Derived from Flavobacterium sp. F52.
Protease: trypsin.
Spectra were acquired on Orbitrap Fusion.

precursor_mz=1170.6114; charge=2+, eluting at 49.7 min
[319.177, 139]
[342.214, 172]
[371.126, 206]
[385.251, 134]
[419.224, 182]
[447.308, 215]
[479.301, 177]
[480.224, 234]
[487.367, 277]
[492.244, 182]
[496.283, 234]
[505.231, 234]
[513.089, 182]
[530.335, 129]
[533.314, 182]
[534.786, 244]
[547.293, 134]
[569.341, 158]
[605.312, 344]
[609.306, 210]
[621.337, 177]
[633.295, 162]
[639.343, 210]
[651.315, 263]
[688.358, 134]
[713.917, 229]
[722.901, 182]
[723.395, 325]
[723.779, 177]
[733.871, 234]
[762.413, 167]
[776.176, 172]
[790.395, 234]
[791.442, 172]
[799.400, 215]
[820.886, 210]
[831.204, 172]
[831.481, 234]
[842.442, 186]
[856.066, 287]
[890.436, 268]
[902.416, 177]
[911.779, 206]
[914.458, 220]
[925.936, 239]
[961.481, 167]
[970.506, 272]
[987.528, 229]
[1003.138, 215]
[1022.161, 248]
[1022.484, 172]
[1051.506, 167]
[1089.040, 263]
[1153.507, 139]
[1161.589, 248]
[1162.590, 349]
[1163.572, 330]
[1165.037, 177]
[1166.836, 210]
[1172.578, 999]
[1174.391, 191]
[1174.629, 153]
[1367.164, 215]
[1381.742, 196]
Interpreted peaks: 605.312 (y5), 890.436 (y8), 1089.040 (b21-NH3 2+), 1161.589 (parent-H2O 2+), 961.481 (y9)
Best hit: NLLLNIASHNFAAAGLDLDTEK
Probability correct: 60%
Competing matches: other (40%)